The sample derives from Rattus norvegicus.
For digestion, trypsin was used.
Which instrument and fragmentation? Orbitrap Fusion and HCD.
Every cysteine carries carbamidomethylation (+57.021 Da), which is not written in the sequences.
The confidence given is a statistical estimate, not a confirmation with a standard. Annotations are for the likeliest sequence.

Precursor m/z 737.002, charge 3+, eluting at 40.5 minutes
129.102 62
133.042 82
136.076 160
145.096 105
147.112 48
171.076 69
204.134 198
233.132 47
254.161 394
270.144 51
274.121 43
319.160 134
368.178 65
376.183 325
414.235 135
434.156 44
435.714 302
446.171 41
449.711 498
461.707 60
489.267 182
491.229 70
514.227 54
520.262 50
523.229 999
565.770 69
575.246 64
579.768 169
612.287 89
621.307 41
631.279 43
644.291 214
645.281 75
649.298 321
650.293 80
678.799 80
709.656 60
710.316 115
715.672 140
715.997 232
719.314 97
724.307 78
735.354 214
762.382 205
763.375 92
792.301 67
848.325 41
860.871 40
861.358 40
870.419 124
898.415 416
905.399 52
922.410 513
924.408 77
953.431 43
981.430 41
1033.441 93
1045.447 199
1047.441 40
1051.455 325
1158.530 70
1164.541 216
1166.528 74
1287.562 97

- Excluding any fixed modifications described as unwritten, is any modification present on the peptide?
  Yes, this peptide has oxidation on M9 and deamidation on N17.

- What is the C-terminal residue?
  Lysine [K].

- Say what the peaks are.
  129.102 (y1-H2O); 133.042 (imm. C(cam)); 136.076 (imm. Y); 147.112 (y1); 204.134 (y2); 254.161 (b2); 274.121 (internal CL); 319.160 (y3); 368.178 (b7²⁺); 376.183 (y4); 446.171 (internal CLGN[+0.9840]); 449.711 (b8²⁺); 461.707 (y8²⁺); 489.267 (y5); 514.227 (b9-H2O²⁺); 520.262 (b4); 523.229 (b9²⁺); 579.768 (b10²⁺); 621.307 (b5); 644.291 (b11²⁺); 649.298 (y6); 724.307 (b12²⁺); 735.354 (b7); 762.382 (y7); 860.871 (b14²⁺); 870.419 (a8); 898.415 (b8); 905.399 (y8-NH3); 922.410 (y8); 1033.441 (y9-H2O); 1045.447 (b9); 1051.455 (y9); 1158.530 (b10); 1164.541 (y10); 1287.562 (b11)

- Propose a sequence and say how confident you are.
  RPHETGGYM[+15.9949]LECLCLGN[+0.9840]GK
How sure: 98%

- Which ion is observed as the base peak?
  m/z 523.229 is due to b9²⁺, that is, the first 9 residues (RPHETGGYM), charge 2+.

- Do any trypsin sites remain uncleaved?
  None were missed.

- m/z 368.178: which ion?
  The peak at m/z 368.178 is the ion b7²⁺, which here means the first 7 residues (RPHETGG), charge 2+.

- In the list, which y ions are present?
  y1, y2, y3, y4, y5, y6, y7, y8, y9 and y10.